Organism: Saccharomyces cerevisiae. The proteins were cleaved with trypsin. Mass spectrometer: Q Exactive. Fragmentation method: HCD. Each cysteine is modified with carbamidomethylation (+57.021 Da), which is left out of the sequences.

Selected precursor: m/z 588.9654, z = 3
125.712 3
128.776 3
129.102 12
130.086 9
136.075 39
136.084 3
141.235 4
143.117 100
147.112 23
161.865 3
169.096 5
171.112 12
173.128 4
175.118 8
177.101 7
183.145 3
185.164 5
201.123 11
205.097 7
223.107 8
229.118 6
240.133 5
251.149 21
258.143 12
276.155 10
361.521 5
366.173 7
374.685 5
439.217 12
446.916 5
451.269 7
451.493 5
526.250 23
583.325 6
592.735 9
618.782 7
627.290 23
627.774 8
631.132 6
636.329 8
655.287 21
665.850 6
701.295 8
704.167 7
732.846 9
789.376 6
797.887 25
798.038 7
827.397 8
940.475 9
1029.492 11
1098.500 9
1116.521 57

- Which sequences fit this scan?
  GLIDLHSFNLESYEK, secure, 99%

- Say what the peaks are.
  y1-H2O 129.102; y1-NH3 130.086; Y immonium 136.075; a2 143.117; y1 147.112; b2 171.112; internal ID-CO 201.123; internal ID 229.118; internal LH 251.149; y2-H2O 258.143; y2 276.155; internal DLH 366.173; y3 439.217; y4 526.250; y10-NH3++ 618.782; y10++ 627.290; y5 655.287; y13-NH3++ 789.376; y13++ 797.887; y8 1029.492; y9-H2O 1098.500; y9 1116.521